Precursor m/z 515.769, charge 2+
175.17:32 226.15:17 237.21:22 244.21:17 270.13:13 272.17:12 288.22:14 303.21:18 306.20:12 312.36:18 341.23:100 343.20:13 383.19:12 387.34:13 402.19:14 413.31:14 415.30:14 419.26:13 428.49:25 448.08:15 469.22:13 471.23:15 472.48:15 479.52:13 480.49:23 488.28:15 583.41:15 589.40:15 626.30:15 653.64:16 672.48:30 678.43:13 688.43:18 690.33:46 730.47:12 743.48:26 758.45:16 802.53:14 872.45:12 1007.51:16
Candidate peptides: no reliable match

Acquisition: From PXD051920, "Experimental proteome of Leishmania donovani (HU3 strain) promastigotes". The sample originates from Leishmania donovani. Digestion of the proteins employed trypsin. MS used: LTQ Orbitrap Velos. MS2 resolution: low (0.5 m/z tolerance).